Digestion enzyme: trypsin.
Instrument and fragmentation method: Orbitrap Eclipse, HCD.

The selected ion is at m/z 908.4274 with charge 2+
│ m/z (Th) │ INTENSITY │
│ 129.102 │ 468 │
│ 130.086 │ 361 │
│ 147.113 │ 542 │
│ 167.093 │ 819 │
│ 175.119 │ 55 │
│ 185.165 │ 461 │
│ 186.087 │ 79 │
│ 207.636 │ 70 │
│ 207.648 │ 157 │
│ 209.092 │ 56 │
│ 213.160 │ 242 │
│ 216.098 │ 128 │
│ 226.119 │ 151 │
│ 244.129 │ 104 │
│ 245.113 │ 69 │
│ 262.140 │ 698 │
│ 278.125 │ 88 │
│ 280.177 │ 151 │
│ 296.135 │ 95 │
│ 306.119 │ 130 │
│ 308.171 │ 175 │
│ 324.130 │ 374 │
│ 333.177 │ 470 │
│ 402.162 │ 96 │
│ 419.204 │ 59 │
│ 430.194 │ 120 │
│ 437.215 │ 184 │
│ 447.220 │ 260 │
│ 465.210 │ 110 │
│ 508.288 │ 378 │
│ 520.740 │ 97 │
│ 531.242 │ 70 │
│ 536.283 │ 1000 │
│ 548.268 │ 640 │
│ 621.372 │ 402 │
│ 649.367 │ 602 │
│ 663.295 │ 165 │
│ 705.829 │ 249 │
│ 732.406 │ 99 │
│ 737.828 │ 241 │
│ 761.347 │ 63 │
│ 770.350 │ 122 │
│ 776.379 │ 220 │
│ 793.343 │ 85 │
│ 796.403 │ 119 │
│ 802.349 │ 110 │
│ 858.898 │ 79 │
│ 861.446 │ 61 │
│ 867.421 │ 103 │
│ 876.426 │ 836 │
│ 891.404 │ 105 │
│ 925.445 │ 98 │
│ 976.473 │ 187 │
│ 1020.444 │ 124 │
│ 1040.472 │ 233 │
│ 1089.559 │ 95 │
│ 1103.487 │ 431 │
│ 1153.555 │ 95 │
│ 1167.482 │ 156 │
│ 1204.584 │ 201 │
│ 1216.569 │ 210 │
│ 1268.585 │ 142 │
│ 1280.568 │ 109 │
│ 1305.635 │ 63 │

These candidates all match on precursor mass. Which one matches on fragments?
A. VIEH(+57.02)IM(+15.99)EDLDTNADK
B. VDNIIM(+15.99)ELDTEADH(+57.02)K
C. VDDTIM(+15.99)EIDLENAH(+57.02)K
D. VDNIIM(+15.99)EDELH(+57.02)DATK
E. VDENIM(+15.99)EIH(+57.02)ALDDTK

A, VIEH(+57.02)IM(+15.99)EDLDTNADK. b and y ions matched: 23 for A, 2 for B, 2 for C, 2 for D and 2 for E.

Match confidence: probable
Peak labels: 147.113 (y1), 262.140 (y2), 333.177 (y3), 447.220 (y4), 548.268 (y5), 663.295 (y6), 776.379 (y7), 891.404 (y8), 1020.444 (y9), 1167.482 (y10), 1280.568 (y11), 737.828 (y12++), 802.349 (y13++), 858.898 (y14++), 213.160 (b2), 536.283 (b4), 649.367 (b5), 796.403 (b6), 925.445 (b7), 1040.472 (b8), 520.740 (b8++), 1153.555 (b9), 1268.585 (b10), 129.102 (y1-H2O), 130.086 (y1-NH3), 244.129 (y2-H2O), 245.113 (y2-NH3), 430.194 (y4-NH3), 531.242 (y5-NH3), 1103.487 (y10-CH4SO), 1216.569 (y11-CH4SO), 705.829 (y12-CH4SO++), 770.350 (y13-CH4SO++), 793.343 (y13-H2O++), 732.406 (b6-CH4SO), 861.446 (b7-CH4SO), 976.473 (b8-CH4SO), 1089.559 (b9-CH4SO), 1204.584 (b10-CH4SO), 1305.635 (b11-CH4SO), 185.165 (a2), 508.288 (a4), 621.372 (a5), 876.426 (precursor-CH4SO++), 186.087 (int. NA), 216.098 (int. TN), 280.177 (int. H(+57.02)I-CO), 296.135 (int. EH(+57.02)-CO), 306.119 (int. EH(+57.02)-H2O), 308.171 (int. H(+57.02)I), 324.130 (int. EH(+57.02)), 402.162 (int. DTNA), 419.204 (int. IEH(+57.02)-H2O), 437.215 (int. IEH(+57.02))